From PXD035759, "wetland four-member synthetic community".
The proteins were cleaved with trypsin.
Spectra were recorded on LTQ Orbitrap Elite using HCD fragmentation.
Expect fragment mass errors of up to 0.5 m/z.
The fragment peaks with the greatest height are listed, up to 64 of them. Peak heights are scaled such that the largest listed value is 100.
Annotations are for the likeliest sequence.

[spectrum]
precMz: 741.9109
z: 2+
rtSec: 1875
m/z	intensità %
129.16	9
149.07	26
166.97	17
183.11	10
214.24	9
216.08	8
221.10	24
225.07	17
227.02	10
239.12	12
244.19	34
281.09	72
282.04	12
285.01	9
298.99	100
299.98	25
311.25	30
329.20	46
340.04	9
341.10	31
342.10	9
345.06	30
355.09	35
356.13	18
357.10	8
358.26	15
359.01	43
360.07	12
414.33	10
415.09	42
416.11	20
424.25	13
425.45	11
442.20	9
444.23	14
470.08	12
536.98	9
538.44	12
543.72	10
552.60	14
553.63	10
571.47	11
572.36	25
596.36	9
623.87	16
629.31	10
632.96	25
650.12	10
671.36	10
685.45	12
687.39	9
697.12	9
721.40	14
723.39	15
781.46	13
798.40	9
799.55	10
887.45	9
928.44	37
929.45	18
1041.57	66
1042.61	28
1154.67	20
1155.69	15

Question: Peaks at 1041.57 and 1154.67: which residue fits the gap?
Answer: A gap of 113.10 fits leucine or isoleucine (L/I), residue mass 113.08.

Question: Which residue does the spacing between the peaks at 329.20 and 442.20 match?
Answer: The match is leucine or isoleucine (L/I): gap 113.00, residue mass 113.08.

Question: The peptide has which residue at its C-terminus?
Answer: Lysine, symbol K.

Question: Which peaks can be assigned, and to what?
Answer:
mz,ion
244.19,y2
444.23,y4
572.36,y5
685.45,y6
799.55,y7
928.44,y8
1041.57,y9
1154.67,y10
329.20,b3
442.20,b4
798.40,b7
129.16,y1-H2O
183.11,b2-H2O
311.25,b3-H2O
424.25,b4-H2O
414.33,a4
781.46,b7-NH3 or y7-H2O
929.45,y8 M+1
1042.61,y9 M+1
1155.69,y10 M+1

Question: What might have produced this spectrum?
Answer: ISQIIENIQAEPK
Confidence: 0.99